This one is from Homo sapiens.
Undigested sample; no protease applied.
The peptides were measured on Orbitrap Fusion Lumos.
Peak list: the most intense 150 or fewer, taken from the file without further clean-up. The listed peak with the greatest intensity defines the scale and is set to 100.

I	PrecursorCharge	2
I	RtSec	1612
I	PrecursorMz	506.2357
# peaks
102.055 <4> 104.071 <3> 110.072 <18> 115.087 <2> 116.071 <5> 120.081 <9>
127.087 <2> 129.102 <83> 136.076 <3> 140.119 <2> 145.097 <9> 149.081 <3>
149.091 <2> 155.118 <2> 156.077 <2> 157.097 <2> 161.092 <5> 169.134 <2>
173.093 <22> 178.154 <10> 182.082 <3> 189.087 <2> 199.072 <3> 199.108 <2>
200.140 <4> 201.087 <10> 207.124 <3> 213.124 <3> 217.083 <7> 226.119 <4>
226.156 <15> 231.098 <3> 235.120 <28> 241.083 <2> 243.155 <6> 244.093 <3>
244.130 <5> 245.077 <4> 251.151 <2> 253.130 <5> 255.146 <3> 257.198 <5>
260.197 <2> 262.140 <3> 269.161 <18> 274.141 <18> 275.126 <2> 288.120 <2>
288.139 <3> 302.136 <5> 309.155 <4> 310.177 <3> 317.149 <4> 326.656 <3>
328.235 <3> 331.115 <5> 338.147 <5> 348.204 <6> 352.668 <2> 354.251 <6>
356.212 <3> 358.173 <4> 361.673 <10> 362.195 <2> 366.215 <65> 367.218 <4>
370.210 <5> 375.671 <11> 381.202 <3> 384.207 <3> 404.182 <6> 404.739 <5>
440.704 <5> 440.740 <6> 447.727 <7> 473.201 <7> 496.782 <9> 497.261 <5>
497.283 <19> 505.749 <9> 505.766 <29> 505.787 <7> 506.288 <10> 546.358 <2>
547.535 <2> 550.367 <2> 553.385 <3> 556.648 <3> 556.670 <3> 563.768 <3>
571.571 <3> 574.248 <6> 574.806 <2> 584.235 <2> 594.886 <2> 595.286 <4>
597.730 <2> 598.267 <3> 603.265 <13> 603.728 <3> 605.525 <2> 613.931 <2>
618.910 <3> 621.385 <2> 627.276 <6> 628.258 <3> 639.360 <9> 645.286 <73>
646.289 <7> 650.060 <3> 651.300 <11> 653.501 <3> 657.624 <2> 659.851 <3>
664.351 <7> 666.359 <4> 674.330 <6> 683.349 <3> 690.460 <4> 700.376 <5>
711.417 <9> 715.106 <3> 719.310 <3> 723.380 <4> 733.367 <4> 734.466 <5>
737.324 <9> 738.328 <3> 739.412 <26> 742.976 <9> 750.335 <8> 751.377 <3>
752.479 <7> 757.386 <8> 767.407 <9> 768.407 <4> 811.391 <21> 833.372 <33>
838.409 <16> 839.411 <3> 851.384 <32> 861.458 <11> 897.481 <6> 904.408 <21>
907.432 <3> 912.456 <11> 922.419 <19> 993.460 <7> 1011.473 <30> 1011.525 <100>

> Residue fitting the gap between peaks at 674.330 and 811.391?
Gap of 137.061 observed, consistent with residue mass 137.059 for histidine (H).

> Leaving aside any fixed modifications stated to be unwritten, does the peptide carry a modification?
No, there is none to report.

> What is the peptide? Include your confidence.
AEHGAHFTAA
Confidence: near certain

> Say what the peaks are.
102.055	imm(E)
110.072	imm(H)
120.081	imm(F)
161.092	y2
173.093	a2
201.087	b2
244.130	y3-H2O
262.140	y3
302.136	b6 2+
309.155	y6 2+
338.147	b3
375.671	b7 2+
603.265	b6
674.330	y7
750.335	b7
811.391	y8
833.372	b8-H2O
851.384	b8
904.408	b9-H2O
922.419	b9
1011.473	p

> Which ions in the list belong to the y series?
y2, y3, y6, y7 and y8.

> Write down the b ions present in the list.
b2, b3, b6, b7, b8 and b9.

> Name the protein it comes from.
Peroxisome assembly protein 12 (PEX12, O00623), residues 2 to 11.

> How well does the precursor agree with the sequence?
Expected m/z 506.2358; deviation -0.1 ppm.